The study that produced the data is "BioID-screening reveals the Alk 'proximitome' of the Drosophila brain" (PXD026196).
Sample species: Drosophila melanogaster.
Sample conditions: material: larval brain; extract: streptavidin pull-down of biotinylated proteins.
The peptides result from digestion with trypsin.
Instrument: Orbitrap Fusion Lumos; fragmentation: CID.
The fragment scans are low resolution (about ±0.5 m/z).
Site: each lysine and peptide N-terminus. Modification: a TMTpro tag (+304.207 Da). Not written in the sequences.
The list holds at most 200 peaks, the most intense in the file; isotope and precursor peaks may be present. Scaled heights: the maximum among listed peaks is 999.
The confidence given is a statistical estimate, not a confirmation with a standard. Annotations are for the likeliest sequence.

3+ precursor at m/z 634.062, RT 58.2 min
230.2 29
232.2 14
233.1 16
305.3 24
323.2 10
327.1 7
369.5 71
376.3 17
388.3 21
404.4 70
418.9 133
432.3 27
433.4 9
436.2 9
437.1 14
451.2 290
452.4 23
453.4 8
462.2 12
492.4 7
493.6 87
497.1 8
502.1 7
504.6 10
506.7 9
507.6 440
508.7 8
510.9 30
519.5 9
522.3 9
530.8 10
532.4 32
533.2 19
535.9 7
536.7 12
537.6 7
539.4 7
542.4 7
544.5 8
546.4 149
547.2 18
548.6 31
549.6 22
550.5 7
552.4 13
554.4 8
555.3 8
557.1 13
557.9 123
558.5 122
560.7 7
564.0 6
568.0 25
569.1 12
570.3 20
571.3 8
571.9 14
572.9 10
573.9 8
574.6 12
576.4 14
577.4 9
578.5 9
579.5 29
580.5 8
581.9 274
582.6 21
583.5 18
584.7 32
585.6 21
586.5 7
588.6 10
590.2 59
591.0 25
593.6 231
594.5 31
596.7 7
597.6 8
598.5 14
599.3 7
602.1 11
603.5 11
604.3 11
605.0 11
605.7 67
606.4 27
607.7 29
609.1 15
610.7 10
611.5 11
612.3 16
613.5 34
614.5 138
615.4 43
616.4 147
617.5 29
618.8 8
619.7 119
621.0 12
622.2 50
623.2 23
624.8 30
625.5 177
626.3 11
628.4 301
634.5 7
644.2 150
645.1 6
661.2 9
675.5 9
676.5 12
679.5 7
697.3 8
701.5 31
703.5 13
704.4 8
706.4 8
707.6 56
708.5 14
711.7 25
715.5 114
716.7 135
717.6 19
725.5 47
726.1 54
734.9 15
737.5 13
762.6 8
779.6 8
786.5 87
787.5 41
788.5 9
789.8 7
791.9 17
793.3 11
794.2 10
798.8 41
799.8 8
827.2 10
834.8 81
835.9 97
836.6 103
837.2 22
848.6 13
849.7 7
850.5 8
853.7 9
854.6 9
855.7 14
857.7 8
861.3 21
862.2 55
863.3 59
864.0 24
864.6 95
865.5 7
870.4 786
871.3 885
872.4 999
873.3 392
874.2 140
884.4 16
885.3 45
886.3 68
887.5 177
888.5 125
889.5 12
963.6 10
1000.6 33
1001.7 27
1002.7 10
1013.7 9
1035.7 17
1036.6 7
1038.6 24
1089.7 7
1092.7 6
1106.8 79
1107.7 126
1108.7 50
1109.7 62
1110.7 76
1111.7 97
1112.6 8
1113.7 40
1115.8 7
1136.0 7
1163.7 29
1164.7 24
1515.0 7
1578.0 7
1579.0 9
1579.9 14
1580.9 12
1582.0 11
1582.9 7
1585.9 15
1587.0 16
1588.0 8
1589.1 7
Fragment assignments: 614.5 [y2 +YK], 715.5 [y3 +T], 786.5 [y4 +A], 887.5 [y5 +T], 1000.6 [y6 +I], 1163.7 [y7 +Y], 582.6 [y7²⁺], 369.5 [b1²⁺ +K], 507.6 [b3²⁺ +YI], 557.9 [b4²⁺ +T], 593.6 [b5²⁺ +A], 644.2 [b6²⁺ +T], 725.5 [b7²⁺ +Y], 870.4 [y5-NH3], 716.7 [b7-H2O²⁺], 872.4 [a2], 451.2 [y1 or b2²⁺], 628.4 [prec-H2O³⁺], 615.4 [y2 13C], 787.5 [y4 13C], 888.5 [y5 13C], 1164.7 [y7 13C]
Best match: KYITATYK
Assignment confidence: 99%
PTMs: only the fixed ones; Molecular formula: C71[13C]21H149N13[15N]6O22; Share of listed intensity explained: 42%; Backbone bonds with an ion: 7 of 7; Neutral mass: 1899.164 Da